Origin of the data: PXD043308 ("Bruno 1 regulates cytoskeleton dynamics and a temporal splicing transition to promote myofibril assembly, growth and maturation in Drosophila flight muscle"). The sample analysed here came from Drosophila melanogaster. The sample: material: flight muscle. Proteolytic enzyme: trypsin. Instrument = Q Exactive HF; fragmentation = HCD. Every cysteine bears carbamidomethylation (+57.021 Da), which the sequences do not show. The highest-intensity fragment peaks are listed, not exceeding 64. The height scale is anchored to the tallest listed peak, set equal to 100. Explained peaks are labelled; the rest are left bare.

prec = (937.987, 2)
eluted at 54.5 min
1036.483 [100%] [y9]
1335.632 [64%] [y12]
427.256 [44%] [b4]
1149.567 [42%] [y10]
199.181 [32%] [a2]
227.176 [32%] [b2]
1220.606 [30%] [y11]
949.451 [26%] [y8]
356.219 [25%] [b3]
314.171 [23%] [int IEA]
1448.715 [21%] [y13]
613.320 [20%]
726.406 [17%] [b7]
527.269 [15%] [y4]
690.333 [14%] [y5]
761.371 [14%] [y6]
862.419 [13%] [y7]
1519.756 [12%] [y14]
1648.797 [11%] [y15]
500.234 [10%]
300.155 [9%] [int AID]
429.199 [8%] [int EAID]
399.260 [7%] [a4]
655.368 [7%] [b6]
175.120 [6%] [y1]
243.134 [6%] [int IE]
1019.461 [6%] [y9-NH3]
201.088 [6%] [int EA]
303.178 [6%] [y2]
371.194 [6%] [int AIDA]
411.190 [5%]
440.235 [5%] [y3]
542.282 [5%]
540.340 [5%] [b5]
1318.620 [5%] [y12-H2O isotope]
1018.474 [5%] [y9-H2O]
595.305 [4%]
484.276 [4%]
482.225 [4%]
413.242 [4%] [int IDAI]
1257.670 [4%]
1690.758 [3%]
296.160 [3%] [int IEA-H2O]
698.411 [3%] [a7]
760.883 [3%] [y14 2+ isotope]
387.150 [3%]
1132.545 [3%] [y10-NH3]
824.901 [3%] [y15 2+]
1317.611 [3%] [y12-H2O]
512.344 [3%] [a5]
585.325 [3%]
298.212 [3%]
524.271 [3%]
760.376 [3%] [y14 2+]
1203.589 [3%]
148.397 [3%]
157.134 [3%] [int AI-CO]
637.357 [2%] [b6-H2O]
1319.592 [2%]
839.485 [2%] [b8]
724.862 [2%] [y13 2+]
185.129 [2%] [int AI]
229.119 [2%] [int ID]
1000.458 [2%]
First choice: IIEAIDAISSTAYSHQR
Match confidence: 0.99
Not ruled out: none found
PTMs: none | Elemental formula: C81H131N23O28 | Calculated mass: 1873.9534 Da | Explained intensity: 89% | Bonds covered: 15 of 16 | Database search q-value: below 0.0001 | Precursor neutral mass: 1873.959 Da | Residues the ladder does not order: none